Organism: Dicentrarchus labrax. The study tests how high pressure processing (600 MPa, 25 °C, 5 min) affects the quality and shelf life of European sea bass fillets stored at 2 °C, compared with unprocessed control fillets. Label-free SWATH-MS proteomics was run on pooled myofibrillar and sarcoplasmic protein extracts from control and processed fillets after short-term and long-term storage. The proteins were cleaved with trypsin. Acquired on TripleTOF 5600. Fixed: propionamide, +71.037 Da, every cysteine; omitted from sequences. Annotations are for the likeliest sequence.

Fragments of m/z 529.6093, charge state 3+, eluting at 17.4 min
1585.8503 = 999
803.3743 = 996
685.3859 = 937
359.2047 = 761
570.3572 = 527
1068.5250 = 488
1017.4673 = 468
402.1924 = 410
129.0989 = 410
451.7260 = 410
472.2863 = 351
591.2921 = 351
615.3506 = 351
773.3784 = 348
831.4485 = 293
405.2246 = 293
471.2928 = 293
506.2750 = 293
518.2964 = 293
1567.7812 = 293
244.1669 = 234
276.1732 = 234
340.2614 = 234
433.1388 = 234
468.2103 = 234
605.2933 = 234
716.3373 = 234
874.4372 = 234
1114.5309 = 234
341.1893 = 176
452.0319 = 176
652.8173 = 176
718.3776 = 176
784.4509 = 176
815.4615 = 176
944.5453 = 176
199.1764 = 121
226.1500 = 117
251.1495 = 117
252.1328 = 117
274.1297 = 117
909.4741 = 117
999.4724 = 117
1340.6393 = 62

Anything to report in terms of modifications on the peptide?
Nope.

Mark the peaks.
y2	244.1669
y4	471.2928
y5	570.3572
y6	685.3859
y7	784.4509
b4	405.2246
b6	591.2921
b8	803.3743
b8(2+)	402.1924
b9(2+)	451.7260
b10	1017.4673
b3-H2O	274.1297
b10-H2O	999.4724

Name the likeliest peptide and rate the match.
GPHIEGPDVDVNLPK
Confidence: firm

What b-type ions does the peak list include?
b4, b6, b8, b9 and b10.

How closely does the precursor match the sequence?
The theoretical m/z is 529.6106, which gives an error of -2.5 ppm.

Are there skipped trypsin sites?
The peptide contains none.